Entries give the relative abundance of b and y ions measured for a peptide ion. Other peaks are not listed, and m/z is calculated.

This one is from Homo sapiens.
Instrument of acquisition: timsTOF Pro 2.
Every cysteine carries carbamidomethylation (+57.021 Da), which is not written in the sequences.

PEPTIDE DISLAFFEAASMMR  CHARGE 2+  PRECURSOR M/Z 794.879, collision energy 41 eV
229.118=42% (b2) / 306.159=25% (y2) / 316.150=56% (b3) /
429.234=64% (b4) / 437.200=17% (y3) / 500.271=44% (b5) /
524.232=62% (y4) / 595.269=6% (y5) / 647.340=14% (b6) /
666.306=60% (y6) / 794.408=13% (b7) / 795.349=51% (y7) /
942.417=86% (y8) / 1065.525=29% (b10) / 1089.486=100% (y9) /
1160.523=51% (y10) / 1273.607=7% (y11) / 1360.639=21% (y12)

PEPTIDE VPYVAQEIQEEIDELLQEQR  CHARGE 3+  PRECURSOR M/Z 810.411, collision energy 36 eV
197.128=60% (b2) / 303.178=43% (y2) / 337.185=51% (y5++) /
360.192=16% (b3) / 393.727=28% (y6++) / 432.220=100% (y3) /
459.260=57% (b4) / 515.762=61% (y8++) / 530.297=40% (b5) /
560.279=98% (y4) / 658.356=37% (b6) / 673.363=86% (y5) /
701.346=68% (y11++) / 786.447=67% (y6) / 787.398=96% (b7) /
900.483=37% (b8) / 915.489=36% (y7) / 1028.541=46% (b9) /
1030.516=67% (y8) / 1143.600=36% (y9) / 1157.584=65% (b10) /
1286.626=39% (b11) / 1399.710=18% (b12) / 1401.686=9% (y11)

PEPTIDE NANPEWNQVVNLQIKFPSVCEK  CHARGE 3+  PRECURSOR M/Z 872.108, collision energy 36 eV
300.130=100% (b3) / 433.707=55% (y7++) / 526.226=44% (b5) /
712.305=27% (b6) / 719.339=11% (y6) / 731.890=30% (y12++) /
781.424=26% (y13++) / 830.958=64% (y14++) / 866.408=12% (y7) /
952.009=51% (y16++) / 994.503=27% (y8) / 1045.049=61% (y17++) /
1107.587=17% (y9) / 1152.543=11% (b10) / 1158.096=98% (y19++) /
1215.118=43% (y20++)

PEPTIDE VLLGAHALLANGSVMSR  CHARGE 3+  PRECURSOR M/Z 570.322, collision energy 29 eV
393.191=100% (y3) / 492.260=12% (y4) / 579.292=24% (y5) /
662.398=31% (b7) / 805.446=80% (y16++) / 934.477=11% (y9) /
1255.658=26% (y12)

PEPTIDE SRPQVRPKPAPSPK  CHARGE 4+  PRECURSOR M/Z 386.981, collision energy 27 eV
244.140=47% (b2) / 244.166=13% (y2) / 331.198=36% (y3) /
411.241=64% (b7++) / 411.248=89% (y8++) / 428.250=15% (y4) /
469.252=100% (b4) / 475.288=60% (b8++) / 489.298=73% (y9++) /
499.287=29% (y5) / 523.815=29% (b9++) / 568.320=56% (b5) /
724.421=57% (b6)

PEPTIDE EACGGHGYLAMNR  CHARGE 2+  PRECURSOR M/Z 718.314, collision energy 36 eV
491.239=60% (y4) / 604.324=51% (y5) / 767.387=53% (y6) /
824.408=85% (y7) / 832.304=25% (b8) / 945.388=92% (b9) /
961.467=42% (y8) / 1018.489=21% (y9) / 1075.510=100% (y10) /
1147.466=45% (b11)

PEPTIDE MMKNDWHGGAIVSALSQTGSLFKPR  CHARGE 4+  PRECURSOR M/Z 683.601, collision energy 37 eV
274.171=100% (y4++) / 400.267=34% (y3) / 529.221=48% (b9++) /
547.335=58% (y4) / 560.809=51% (y10++) / 564.739=26% (b10++) /
620.253=27% (b5) / 621.281=48% (b11++) / 660.419=20% (y5) /
670.816=58% (b12++) / 714.332=44% (b13++) / 747.451=34% (y6) /
749.850=20% (b14++) / 802.462=30% (y15++) / 804.473=50% (y7) /
806.332=11% (b6) / 905.520=42% (y8) / 943.391=10% (b7) /
1033.579=11% (y9) / 1120.611=56% (y10) / 1128.471=34% (b10) /
1233.695=33% (y11)

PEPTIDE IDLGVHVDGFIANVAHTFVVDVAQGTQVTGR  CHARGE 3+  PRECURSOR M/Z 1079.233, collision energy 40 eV
560.315=20% (y5) / 718.384=64% (y7) / 849.446=80% (b8) /
880.460=100% (b17++) / 917.480=41% (y9) / 953.994=52% (b18++) /
1003.528=39% (b19++) / 1016.548=21% (y10) / 1131.575=43% (y11) /
1160.110=84% (b22++) / 1251.640=43% (y24++) / 1301.175=18% (y25++) /
1329.712=20% (y13) / 1369.704=18% (y26++) / 1476.781=73% (y14) /
1502.780=41% (b29++)

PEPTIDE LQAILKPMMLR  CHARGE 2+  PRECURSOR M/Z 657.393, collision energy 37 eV
242.150=93% (b2) / 313.187=57% (b3) / 419.243=32% (y3) /
426.271=61% (b4) / 647.337=89% (y5) / 775.432=100% (y6) /
888.516=55% (y7) / 1001.600=15% (y8) / 1072.637=15% (y9) /
1200.696=32% (y10)

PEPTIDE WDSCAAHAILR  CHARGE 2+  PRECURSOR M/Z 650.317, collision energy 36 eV
302.114=75% (b2) / 389.146=30% (b3) / 401.287=20% (y3) /
472.324=65% (y4) / 609.383=50% (y5) / 680.420=100% (y6) /
751.457=34% (y7) / 899.346=10% (b8) / 911.488=38% (y8) /
998.520=91% (y9) / 1113.547=29% (y10)